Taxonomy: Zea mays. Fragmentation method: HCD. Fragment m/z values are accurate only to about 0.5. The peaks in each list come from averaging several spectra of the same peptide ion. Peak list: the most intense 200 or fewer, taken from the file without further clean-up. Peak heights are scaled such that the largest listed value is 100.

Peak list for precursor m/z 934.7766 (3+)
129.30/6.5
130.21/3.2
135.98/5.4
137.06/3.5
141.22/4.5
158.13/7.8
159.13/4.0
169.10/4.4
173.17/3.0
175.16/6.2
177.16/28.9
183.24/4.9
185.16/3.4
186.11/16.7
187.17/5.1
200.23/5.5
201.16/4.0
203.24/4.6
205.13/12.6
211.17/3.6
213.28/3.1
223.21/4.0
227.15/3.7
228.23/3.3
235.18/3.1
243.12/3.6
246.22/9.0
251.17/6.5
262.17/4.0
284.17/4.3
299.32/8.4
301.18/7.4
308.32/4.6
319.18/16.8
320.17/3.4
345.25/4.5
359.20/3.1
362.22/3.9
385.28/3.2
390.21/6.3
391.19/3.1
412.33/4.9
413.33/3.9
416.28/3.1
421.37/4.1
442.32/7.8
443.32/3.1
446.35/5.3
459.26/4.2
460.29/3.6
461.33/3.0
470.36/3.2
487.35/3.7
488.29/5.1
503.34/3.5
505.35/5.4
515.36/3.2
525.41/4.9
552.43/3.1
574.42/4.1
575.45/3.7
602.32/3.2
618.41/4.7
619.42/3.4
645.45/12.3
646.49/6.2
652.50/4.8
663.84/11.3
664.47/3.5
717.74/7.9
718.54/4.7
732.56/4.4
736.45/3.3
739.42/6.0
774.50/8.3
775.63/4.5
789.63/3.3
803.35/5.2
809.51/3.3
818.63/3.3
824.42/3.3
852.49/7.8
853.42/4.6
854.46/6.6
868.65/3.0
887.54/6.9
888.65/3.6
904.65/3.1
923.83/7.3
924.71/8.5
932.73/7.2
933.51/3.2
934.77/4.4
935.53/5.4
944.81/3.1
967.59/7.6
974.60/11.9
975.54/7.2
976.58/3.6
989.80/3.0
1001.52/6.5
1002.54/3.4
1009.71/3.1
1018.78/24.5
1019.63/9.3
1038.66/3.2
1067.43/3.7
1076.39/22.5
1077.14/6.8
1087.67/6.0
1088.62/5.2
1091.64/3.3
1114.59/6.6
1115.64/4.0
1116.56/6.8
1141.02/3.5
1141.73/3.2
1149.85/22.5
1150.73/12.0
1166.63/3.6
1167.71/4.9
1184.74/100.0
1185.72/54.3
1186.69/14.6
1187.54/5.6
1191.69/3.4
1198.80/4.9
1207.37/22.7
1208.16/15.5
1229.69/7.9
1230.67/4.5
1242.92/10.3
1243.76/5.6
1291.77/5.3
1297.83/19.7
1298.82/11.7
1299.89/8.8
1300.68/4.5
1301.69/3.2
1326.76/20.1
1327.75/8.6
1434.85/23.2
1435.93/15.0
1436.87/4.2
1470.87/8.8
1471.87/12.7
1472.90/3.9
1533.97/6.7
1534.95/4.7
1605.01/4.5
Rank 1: GFNADFDGDQMAVHLPLSLEAQAEAR, confident, 99%
Formula: C121H184N34O41S | Calculated monoisotopic mass: 2801.3079 Da | Explained intensity: 47% | Backbone bonds with an ion: 21 of 25 | Source protein: DNA-directed RNA polymerase subunit beta' (rpoC1, P16024) | Order taken from the database: G1-F2, D9-M11, A23-E24
Annotation:
y_1	175.16
y_2	246.22
y_4	446.35
y_5	574.42
y_6	645.45
y_7	774.50
y_8	887.54
y_9	974.60
y_10	1087.67
y_11	1184.74
y_12	1297.83
y_13	1434.85
y_14	1533.97
y_15	1605.01
y_19(2+)	1018.78
y_20(2+)	1076.39
y_21(2+)	1149.85
y_22(2+)	1207.37
y_23(2+)	1242.92
b_2	205.13
b_3	319.18
b_4	390.21
b_5	505.35
b_8	824.42
y_11-NH3	1167.71
b_3-H2O	301.18
a_2	177.16
y_6 M+1	646.49
y_7 M+1	775.63
y_8 M+1	888.65
y_9 M+1	975.54
y_10 M+1	1088.62
y_11 M+1	1185.72
y_12 M+1	1298.82
y_13 M+1	1435.93
y_14 M+1	1534.95